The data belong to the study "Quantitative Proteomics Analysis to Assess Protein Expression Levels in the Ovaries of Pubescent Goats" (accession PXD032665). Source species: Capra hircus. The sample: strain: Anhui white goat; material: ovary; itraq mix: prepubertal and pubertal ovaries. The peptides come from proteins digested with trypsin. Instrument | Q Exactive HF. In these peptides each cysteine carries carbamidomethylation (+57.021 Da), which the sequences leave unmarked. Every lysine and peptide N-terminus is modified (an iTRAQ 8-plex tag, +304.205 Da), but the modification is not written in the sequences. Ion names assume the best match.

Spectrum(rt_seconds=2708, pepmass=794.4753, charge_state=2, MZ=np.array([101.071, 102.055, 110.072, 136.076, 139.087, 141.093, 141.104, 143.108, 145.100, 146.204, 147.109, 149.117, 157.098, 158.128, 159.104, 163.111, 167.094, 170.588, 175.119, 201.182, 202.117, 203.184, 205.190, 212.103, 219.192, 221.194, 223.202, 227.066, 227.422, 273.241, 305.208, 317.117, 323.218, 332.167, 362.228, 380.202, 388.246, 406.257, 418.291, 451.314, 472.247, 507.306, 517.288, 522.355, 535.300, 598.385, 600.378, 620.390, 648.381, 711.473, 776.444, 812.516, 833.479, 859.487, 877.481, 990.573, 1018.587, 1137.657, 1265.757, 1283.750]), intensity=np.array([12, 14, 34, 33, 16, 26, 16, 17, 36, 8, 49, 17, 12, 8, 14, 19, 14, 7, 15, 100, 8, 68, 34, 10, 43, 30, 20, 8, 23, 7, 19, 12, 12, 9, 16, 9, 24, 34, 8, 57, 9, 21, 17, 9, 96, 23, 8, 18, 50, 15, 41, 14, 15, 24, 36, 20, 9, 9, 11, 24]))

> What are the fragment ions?
| m/z | ion |
|---|---|
| 101.071 | imm Q |
| 102.055 | imm E |
| 406.257 | b1+ |
| 451.314 | y1+ |
| 507.306 | a2+ |
| 517.288 | b2-H2O+ |
| 535.300 | b2+ |
| 598.385 | y2+ |
| 620.390 | a3+ |
| 648.381 | b3+ |
| 711.473 | y3+ |
| 776.444 | b4+ |
| 812.516 | y4+ |
| 859.487 | b5-H2O+ |
| 877.481 | b5+ |
| 990.573 | b6+ |
| 1137.657 | b7+ |

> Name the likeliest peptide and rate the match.
#1 TEIQTLFK (0.99)

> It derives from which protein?
ADP-ribosylation factor GTPase-activating protein 2 (A0A8C2S3D6), residues 8 to 15 (not unique: other genes encoding it, 6).

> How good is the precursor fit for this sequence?
Computed m/z 794.4819, giving -8.4 ppm error.

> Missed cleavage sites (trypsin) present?
None.

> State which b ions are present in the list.
b1, b2, b3, b4, b5, b6 and b7.